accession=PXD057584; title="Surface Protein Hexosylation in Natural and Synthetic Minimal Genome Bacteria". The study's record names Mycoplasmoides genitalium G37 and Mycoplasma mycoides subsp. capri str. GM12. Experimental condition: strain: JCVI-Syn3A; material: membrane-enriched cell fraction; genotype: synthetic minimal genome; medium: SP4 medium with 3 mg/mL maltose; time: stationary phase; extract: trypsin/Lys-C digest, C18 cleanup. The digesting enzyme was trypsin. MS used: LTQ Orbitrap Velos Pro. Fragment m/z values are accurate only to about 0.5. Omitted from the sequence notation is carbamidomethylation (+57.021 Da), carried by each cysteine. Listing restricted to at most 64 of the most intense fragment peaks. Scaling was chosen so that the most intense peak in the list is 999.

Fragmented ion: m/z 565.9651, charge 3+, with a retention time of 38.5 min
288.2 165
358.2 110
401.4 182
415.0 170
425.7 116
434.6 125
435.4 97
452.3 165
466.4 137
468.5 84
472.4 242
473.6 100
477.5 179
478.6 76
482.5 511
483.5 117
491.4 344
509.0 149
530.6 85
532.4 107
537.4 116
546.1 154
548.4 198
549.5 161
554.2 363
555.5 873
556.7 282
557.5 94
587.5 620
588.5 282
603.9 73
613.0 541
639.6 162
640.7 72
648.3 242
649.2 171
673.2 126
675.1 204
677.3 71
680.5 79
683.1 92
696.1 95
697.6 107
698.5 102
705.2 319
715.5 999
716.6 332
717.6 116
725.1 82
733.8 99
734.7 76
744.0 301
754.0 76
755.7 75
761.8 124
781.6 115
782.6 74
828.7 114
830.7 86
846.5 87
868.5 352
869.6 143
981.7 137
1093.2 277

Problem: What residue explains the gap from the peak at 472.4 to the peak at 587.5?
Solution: The peaks are 115.1 apart, matching aspartate (D) with residue mass 115.0.

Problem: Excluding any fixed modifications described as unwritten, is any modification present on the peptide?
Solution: No reportable modification.

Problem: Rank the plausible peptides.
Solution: IGHAWDTSLQDAIIR
Estimated probability: 99%

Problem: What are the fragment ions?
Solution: y6 (715.5) | b10²⁺ (555.5) | y5 (587.5) | b11²⁺ (613.0) | b9-H2O²⁺ (482.5) | b8 (868.5) | b9²⁺ (491.4) | y6+i (716.6) | b13²⁺ (705.2) | y5+i (588.5) | y4 (472.4) | y3 (401.4) | y7²⁺ (415.0) | y2 (288.2) | y9²⁺ (509.0) | b8+i (869.6) | b9 (981.7) | b14²⁺ (761.8) | a5 (537.4) | y7 (828.7) | y6²⁺ (358.2) | y4+i (473.6) | b13-H2O²⁺ (696.1) | b6 (680.5) | b11-H2O²⁺ (603.9)

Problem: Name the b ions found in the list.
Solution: b6, b8, b9, b10, b11, b13 and b14.